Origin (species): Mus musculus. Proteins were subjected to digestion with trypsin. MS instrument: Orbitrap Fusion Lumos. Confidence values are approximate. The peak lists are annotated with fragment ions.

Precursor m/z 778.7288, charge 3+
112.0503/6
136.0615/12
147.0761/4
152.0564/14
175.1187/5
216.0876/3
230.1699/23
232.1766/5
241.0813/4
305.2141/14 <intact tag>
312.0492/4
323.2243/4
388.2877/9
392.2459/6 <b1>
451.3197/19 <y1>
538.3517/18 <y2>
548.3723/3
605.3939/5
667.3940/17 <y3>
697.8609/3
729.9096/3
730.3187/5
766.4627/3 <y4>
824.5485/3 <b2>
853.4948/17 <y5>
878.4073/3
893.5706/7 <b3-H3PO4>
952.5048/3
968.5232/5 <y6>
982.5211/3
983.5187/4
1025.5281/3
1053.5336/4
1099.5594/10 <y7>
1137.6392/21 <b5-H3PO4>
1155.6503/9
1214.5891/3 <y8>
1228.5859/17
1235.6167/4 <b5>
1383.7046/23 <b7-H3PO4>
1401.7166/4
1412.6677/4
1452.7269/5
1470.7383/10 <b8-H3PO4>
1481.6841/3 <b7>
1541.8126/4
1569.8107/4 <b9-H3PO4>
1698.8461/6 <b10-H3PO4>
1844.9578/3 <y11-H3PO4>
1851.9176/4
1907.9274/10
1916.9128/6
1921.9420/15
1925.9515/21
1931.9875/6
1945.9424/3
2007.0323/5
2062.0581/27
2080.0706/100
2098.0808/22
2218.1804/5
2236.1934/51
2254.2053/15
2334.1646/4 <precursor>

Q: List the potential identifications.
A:
  (+304.21)-SK(+304.21)S(+79.97)EDMDSVESK(+304.21) (99%)

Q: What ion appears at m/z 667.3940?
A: The signal at m/z 667.3940 corresponds to y3, namely the last 3 residues (ESK), charge 1+.

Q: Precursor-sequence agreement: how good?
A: m/z calculated: 778.7287. Resulting error: +0.1 ppm.